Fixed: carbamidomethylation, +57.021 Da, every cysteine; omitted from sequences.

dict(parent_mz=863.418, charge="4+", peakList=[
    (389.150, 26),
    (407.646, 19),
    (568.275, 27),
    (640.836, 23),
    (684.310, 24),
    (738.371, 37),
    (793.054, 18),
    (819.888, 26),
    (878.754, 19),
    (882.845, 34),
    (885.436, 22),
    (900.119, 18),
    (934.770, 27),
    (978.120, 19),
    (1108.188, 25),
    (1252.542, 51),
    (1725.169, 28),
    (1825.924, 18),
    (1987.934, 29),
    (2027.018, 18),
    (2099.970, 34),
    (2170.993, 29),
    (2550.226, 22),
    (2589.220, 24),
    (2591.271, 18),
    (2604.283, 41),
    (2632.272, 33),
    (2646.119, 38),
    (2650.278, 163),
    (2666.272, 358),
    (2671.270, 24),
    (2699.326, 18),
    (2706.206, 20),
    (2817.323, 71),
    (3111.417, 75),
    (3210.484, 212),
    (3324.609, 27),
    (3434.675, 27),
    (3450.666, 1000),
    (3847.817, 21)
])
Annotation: 568.275 -> y4 | 2099.970 -> y16 | 2170.993 -> y17 | 1108.188 -> y27³⁺ | 640.836 -> b11²⁺ | 2550.226 -> b22 | 3450.666 -> precursor
First choice: KIVYEGPELNHAFGLCHHGNYLFWTEYR (about even, 60%); or something unlisted (about even, 40%)

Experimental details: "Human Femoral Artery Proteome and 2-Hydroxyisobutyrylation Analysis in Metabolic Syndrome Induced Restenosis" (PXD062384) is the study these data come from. The analysed material came from Homo sapiens. The digest was prepared with trypsin. The instrument in this experiment was timsTOF Pro. Charge deconvolution was applied to those fragments whose charge was readable.